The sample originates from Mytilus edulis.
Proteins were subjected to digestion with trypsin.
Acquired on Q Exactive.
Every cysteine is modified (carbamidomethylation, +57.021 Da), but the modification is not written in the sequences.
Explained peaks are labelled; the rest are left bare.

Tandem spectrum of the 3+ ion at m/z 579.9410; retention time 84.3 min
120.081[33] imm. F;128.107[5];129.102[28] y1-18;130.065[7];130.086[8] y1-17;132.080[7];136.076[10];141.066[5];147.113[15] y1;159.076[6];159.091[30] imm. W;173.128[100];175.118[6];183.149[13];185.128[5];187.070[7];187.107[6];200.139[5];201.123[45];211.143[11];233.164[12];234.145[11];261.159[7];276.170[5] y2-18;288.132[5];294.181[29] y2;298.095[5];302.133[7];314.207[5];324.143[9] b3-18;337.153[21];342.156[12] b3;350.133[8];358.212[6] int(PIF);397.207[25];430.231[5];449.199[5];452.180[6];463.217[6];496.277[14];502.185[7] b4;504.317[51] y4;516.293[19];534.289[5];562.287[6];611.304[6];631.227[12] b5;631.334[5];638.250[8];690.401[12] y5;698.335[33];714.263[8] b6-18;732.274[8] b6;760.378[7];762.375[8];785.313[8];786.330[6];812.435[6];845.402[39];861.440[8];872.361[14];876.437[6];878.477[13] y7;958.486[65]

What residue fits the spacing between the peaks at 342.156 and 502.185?
The two peaks differ by 160.029; this matches cysteine (C) with carbamidomethylation, residue mass 160.031.

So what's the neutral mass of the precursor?
Taking the proton mass 1.00728 off the m/z and then multiplying by 3 gives 1736.801 Da.

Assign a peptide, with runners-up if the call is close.
GFHCETQSTWPIFK
Confidence in the match: 99%